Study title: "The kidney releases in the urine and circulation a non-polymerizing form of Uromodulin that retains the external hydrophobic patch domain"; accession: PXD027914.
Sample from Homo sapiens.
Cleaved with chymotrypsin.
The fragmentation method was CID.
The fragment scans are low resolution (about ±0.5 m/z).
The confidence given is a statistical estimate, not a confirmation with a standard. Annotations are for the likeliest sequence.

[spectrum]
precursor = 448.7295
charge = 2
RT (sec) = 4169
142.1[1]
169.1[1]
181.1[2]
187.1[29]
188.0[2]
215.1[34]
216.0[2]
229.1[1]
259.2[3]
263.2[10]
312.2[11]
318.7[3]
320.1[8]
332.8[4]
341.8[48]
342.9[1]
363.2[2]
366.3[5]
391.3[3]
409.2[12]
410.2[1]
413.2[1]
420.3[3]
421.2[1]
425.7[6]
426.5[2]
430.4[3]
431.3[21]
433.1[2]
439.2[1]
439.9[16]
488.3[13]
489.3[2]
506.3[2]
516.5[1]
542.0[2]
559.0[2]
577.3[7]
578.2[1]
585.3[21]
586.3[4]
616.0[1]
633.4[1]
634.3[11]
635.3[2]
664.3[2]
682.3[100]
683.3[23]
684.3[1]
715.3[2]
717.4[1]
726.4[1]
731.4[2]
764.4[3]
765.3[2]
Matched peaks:
- 263.2: y2+
- 320.1: y3+
- 488.3: y5+
- 585.3: y6+
- 682.3: y7+
- 215.1: b2+
- 312.2: b3+
- 409.2: b4+
- 577.3: b6+
- 634.3: b7+
- 187.1: a2+
- 439.9: parent-H2O++
- 410.2: b4+ iso1
- 578.2: b6+ iso1
- 586.3: y6+ iso1
- 635.3: b7+ iso1
- 683.3: y7+ iso1
Possible identities:
* DVPPPAGPF 99%
Modifications: none; Formula: C43H61N9O12; Theoretical neutral mass: 895.4440 Da; Mass error: +0.5 ppm; Intensity explained: 68%; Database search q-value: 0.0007; Protein match: Napsin-A (NAPSA, O96009); Taxon: Homo sapiens